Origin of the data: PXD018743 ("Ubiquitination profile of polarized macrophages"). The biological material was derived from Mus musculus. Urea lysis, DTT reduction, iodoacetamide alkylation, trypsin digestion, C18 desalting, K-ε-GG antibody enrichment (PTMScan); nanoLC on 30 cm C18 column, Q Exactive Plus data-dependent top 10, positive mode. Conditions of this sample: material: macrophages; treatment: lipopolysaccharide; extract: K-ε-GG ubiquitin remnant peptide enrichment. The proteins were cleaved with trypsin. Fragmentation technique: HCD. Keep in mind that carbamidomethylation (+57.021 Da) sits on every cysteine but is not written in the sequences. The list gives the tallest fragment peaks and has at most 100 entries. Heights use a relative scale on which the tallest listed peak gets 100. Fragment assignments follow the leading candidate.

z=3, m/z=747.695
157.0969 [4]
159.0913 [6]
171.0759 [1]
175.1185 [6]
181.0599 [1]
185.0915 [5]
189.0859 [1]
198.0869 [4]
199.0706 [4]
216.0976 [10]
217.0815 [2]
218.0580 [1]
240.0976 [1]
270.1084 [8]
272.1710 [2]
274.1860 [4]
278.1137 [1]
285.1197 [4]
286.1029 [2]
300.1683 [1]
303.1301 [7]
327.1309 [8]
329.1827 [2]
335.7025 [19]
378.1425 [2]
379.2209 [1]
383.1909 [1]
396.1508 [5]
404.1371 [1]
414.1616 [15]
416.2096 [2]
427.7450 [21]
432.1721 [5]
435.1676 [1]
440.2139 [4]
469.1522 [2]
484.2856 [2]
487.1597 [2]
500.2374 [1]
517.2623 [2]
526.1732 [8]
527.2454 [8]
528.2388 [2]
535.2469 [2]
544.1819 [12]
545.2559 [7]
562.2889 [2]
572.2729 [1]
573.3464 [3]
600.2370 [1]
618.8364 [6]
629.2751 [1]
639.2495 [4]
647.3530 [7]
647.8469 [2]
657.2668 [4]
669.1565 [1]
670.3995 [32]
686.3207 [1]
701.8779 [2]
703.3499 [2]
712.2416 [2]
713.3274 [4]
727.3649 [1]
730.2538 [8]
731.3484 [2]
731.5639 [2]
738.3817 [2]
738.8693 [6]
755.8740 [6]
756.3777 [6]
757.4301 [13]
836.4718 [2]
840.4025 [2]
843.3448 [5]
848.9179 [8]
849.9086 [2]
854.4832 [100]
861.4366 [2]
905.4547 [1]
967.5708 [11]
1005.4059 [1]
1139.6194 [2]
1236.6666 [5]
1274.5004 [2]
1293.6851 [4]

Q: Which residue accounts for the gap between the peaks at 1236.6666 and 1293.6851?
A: Observed 57.0185, residue mass 57.0215, matched to glycine (G).

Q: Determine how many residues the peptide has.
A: Its length is 20 residues.

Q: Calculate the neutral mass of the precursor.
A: The calculation (m/z − 1.00728) × 3 returns 2240.063 Da.

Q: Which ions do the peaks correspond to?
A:
mz,ion
175.1185,y1 +R
274.1860,y2 +V
573.3464,y4 +GK[GG]
670.3995,y5 +P
335.7025,y5^2+
757.4301,y6 +S
379.2209,y6^2+
854.4832,y7 +P
427.7450,y7^2+
967.5708,y8 +L
484.2856,y8^2+
1139.6194,y10 +GD
1236.6666,y11 +P
618.8364,y11^2+
1293.6851,y12 +G
647.3530,y12^2+
727.3649,y13^2+ +C
755.8740,y14^2+ +G
848.9179,y15^2+ +W
905.4547,y16^2+ +L
217.0815,b2 +ES
432.1721,b4 +SQ
545.2559,b5 +L
1005.4059,b9
1274.5004,b12 +PGD
836.4718,y7-18
840.4025,y15-17^2+
199.0706,b2-18
286.1029,b3-18
414.1616,b4-18
527.2454,b5-18
713.3274,b6-18
189.0859,a2
517.2623,a5
157.0969,PS-28 internal
185.0915,PS internal
198.0869,SQ-18 internal
216.0976,SQ internal
218.0580,GC internal
270.1084,PGD internal
285.1197,SSQ-18 internal
300.1683,LW internal
303.1301,SSQ internal
327.1309,GPGD internal
329.1827,SQL internal
383.1909,PGDL internal
404.1371,WGC internal
159.0913,imm. W
756.3777,y14^2+ isotope

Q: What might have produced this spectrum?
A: ESSQLWGCGPGDLPSPGK[GG]VR (99%)

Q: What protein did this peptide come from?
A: Krueppel-like factor 6 (Klf6, O08584), residues 157 to 176.

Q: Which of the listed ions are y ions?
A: y1, y2, y4, y5, y6, y7, y8, y10, y11, y12, y13, y14, y15 and y16.

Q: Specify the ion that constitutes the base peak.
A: The ion y7 accounts for m/z 854.4832: the last 7 residues (PSPGKVR), charge 1+.

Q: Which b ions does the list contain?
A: b2, b4, b5, b9 and b12.